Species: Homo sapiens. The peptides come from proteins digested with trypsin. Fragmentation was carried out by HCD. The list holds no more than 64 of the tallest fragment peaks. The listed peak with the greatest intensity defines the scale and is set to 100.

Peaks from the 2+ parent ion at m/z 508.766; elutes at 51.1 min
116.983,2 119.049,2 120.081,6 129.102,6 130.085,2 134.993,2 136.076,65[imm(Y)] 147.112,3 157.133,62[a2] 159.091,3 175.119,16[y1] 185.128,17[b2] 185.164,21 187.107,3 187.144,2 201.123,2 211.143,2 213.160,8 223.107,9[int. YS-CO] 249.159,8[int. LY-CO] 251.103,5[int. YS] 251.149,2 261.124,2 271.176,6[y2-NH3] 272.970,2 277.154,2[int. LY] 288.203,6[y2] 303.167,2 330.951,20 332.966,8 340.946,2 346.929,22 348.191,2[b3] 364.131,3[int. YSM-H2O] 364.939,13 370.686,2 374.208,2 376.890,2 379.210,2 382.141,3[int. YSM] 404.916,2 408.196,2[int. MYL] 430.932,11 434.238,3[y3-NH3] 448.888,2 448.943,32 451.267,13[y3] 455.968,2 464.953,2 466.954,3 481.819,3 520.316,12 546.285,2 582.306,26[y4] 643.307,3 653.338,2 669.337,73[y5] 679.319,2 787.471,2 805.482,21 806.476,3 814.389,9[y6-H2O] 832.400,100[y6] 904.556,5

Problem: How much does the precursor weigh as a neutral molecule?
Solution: The calculation (m/z − 1.00728) × 2 returns 1015.517 Da.

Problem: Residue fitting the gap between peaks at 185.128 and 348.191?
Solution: Subtraction gives 163.063, which matches the residue mass of tyrosine (Y) (163.063).

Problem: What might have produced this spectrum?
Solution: ALYSMYLR
Confidence in the match: 0.99
Not ruled out: none close

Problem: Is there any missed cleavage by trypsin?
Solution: It has none.

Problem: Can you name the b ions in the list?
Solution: b2 and b3.

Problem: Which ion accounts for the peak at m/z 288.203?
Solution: What appears at m/z 288.203 is y2, namely the last 2 residues (LR), charge 1+.

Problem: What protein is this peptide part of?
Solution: E3 ubiquitin-protein ligase listerin (LTN1, O94822), residues 1497 to 1504.